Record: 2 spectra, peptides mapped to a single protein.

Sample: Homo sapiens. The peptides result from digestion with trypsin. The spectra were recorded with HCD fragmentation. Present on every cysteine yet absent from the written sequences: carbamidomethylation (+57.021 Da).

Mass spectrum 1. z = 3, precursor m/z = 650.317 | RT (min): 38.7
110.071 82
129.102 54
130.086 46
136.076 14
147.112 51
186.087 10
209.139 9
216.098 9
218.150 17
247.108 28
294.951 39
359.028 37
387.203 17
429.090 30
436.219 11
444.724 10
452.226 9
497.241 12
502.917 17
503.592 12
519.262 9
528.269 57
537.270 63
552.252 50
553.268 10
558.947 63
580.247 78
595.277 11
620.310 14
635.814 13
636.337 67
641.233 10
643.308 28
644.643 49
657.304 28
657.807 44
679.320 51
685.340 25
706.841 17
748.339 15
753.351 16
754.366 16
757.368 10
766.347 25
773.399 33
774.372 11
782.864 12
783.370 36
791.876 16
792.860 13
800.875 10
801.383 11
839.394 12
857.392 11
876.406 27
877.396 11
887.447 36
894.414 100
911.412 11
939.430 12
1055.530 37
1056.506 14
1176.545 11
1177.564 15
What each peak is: immonium H = 110.071; y1-H2O = 129.102; y1-NH3 = 130.086; immonium Y = 136.076; y1 = 147.112; AN internal = 186.087; SQ internal = 216.098; y2 = 218.150; a2 = 247.108; y7 2+ = 387.203; y4 = 436.219; HVSQ internal = 452.226; y5-H2O = 519.262; y10 2+ = 528.269; y5 = 537.270; a5 = 552.252; y16 3+ = 558.947; b5 = 580.247; PAHVSQ internal = 620.310; y12 2+ = 635.814; y6 = 636.337; precursor-NH3 3+ = 644.643; b12 2+ = 657.304; b12 2+ isotope = 657.807; b6 = 679.320; y13 2+ = 685.340; b13 2+ = 706.841; b7-H2O = 748.339; b14 2+ = 757.368; b7 = 766.347; y7 = 773.399; b15-H2O 2+ = 791.876; b15 2+ = 800.875; b15 2+ isotope = 801.383; b16-H2O 2+ = 857.392; b8-H2O = 876.406; b8-NH3 = 877.396; y8 = 887.447; b8 = 894.414; y10 = 1055.530; b11 = 1176.545
Proposed peptide: [-17.0265]-QYPAHVSQPANHVTSMAK (confidence 0.99)

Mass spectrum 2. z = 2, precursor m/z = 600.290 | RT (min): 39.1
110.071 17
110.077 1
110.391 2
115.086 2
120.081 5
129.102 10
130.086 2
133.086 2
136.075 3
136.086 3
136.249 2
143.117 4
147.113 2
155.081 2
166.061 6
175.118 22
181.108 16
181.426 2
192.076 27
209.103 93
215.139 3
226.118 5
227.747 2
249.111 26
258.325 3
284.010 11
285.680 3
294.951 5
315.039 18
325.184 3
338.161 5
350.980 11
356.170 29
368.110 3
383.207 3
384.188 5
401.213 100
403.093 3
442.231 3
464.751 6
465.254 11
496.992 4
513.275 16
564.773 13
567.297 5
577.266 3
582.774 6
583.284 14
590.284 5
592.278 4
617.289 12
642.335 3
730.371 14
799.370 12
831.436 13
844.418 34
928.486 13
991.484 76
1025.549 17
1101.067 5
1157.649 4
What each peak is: immonium H = 110.071; immonium F = 120.081; y1 = 175.118; a2 = 181.108; b2 = 209.103; LT internal = 215.139; b3-H2O = 338.161; b3 = 356.170; y3-H2O = 383.207; y3-NH3 = 384.188; y3 = 401.213; y9 2+ = 564.773; y5 = 617.289; y6 = 730.371; b7 = 799.370; y7 = 844.418; y8 = 991.484
Proposed peptide: AHFNLTDPER (confidence 0.90)

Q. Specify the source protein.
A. Zinc finger protein 280A (ZNF280A, P59817).

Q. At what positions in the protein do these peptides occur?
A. QYPAHVSQPANHVTSMAK (81-98), AHFNLTDPER (235-244).

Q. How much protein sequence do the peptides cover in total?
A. 5% of the sequence (28 out of 542 residues).